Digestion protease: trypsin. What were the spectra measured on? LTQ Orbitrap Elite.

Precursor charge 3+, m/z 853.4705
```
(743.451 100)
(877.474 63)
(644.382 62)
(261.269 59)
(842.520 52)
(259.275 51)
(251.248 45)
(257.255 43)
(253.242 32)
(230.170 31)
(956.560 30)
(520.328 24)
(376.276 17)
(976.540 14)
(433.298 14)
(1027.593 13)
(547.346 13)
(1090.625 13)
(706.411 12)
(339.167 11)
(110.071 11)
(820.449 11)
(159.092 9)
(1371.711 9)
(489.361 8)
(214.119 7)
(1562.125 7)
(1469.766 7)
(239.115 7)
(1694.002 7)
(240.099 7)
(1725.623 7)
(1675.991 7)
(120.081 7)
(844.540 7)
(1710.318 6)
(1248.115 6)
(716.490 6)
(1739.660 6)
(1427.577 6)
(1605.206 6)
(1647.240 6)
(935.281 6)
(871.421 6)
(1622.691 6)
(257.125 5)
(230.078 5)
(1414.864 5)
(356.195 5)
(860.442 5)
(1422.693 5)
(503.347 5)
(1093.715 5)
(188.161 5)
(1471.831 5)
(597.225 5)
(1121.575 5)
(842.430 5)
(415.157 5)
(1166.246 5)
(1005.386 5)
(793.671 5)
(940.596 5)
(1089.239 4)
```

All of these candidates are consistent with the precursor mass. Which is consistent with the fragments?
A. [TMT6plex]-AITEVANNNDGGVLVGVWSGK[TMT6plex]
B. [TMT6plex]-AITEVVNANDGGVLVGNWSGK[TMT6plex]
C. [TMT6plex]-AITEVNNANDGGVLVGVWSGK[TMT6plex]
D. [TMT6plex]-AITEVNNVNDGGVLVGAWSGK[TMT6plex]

B fits best. Matched b and y ions by option: 6 for A, 13 for B, 6 for C and 6 for D.

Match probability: 0.99
Ions assigned: 743.451: b5, 877.474: y6, 644.382: b4, 842.520: b6, 230.170: intact tag, 956.560: b7, 520.328: y3, 376.276: y1, 976.540: y7, 433.298: y2, 1027.593: b8, 706.411: y4, 820.449: y5, 159.092: imm W, 214.119: internal VN, 1469.766: b13, 230.078: internal ND, 860.442: y6-NH3, 415.157: internal NAND